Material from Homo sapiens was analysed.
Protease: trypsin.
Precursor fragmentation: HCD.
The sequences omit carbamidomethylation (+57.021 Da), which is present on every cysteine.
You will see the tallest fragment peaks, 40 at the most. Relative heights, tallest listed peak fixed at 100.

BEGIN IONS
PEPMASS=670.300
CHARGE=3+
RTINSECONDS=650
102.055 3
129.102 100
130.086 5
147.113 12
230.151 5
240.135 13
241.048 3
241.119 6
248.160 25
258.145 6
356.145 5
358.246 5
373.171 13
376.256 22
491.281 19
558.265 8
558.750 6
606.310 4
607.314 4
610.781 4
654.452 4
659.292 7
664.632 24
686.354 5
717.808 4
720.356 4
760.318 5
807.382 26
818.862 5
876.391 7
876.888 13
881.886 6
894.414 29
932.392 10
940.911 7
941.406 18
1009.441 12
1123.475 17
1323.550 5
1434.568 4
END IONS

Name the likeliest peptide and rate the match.
KEDGKQAENDSSNDDKTK (0.90)

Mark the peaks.
Imm-E	102.055
y1-H2O	129.102
y1-NH3	130.086
y1	147.113
a2	230.151
b2-H2O	240.135
b2-NH3	241.119
y2	248.160
b2	258.145
b3-NH3	356.145
y3-H2O	358.246
b3	373.171
y3	376.256
y4	491.281
y5	606.310
parent-NH3^3	664.632
b6	686.354
y13-NH3^2	717.808
y6	720.356
y7	807.382
y15^2	818.862
y16^2	876.391
y16^2 iso1	876.888
y8	894.414
y17-NH3^2	932.392
y17^2	940.911
y9	1009.441
y10	1123.475
y12	1323.550

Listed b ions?
b2, b3 and b6.

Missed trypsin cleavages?
The missed-cleavage count is 3, with no cut after K1, K5 and K16.